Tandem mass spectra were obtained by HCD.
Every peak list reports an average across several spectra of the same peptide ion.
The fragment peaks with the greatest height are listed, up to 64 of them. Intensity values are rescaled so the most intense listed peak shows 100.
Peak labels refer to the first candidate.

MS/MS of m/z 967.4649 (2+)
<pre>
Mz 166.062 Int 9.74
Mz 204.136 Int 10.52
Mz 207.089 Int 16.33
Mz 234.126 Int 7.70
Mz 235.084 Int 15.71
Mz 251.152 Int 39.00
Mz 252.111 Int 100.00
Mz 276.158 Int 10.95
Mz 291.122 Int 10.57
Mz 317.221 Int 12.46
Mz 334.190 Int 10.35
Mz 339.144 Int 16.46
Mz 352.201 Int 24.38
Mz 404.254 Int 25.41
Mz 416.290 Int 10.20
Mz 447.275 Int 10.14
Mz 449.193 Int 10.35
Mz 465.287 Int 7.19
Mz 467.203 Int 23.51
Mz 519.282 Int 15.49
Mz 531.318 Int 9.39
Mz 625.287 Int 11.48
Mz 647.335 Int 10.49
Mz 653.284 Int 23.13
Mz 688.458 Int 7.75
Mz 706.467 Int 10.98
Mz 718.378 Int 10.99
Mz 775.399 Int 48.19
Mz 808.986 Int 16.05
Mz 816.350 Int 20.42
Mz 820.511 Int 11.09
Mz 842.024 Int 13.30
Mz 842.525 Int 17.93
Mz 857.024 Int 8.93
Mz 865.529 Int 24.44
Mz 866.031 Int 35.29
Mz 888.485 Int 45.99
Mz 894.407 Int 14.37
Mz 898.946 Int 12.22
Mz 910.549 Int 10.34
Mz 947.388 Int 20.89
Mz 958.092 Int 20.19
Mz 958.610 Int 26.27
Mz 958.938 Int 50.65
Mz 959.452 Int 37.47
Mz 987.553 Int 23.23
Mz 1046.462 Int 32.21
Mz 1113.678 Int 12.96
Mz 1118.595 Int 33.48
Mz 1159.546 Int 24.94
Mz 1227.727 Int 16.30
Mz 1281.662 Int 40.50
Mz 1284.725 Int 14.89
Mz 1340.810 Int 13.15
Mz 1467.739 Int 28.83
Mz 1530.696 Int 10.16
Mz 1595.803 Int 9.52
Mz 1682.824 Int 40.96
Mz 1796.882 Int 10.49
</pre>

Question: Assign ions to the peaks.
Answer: b2 = 252.111, y7 = 775.399, y8 = 888.485, y14 = 1682.824, y11 = 1281.662, y10 = 1118.595, b8 = 1046.462, y12 = 1467.739, y3 = 404.254, b9 = 1159.546, b4 = 467.203, y9 = 987.553, b5 = 653.284, b7 = 947.388, b6 = 816.350, b3 = 339.144, b2-17 = 235.084, y4 = 519.282, y15^2 = 898.946, a5 = 625.287, y6 = 718.378, y2 = 276.158, y15 = 1796.882, y5 = 647.335, b4-18 = 449.193, b13 = 1530.696, y13 = 1595.803

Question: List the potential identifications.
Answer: HNSQWYMVLGAQDKEK
Estimated probability: 0.99

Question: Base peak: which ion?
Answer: Peak m/z 252.111 -> b2: the first 2 residues (HN), charge 1+.

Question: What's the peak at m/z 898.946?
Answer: What appears at m/z 898.946 is y15^2, namely the last 15 residues (NSQWYMVLGAQDKEK), charge 2+.

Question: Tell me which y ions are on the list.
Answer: y2, y3, y4, y5, y6, y7, y8, y9, y10, y11, y12, y13, y14 and y15.

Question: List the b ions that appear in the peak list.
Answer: b2, b3, b4, b5, b6, b7, b8, b9 and b13.